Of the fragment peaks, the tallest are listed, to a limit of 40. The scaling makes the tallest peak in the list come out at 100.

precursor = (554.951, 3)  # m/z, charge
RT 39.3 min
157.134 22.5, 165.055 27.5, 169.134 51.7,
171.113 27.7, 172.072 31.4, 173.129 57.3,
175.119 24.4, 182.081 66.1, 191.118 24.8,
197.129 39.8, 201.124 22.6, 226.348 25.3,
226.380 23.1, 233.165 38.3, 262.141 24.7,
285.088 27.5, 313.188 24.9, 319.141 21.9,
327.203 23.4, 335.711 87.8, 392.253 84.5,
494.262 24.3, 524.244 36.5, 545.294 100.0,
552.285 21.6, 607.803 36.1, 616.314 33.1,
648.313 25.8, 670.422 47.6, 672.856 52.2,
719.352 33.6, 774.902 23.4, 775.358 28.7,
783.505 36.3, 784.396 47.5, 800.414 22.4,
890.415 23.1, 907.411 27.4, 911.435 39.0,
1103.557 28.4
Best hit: NGFIQSLKDDPSVS(fo)K (85%); alternatively NGFIQSLKDDPS(fo)VSK (5%)
The doubt is over which residue is modified.
Elemental formula: C72H115N19O26
Bond coverage: 7 of 14
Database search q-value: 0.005
Species: Staphylococcus aureus
Residues the ladder does not order: S6-D10, P11-V13, S14-K15
Matched peaks under the best match:
- 262.141: y_2
- 545.294: y_5
- 1103.557: y_10
- 552.285: y_10²⁺
- 616.314: y_11²⁺
- 672.856: y_12²⁺
- 774.902: y_14²⁺
- 172.072: b_2
- 319.141: b_3
- 607.803: y_11-NH3²⁺

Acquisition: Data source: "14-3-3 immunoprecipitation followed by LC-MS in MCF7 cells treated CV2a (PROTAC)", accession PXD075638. Species sampled: Homo sapiens. Sample conditions: strain: MCF7; material: cells; extract: pan-14-3-3 immunoprecipitation. Digestion enzyme: trypsin. MS2 spectra: HCD, acquired on Orbitrap Exploris 480.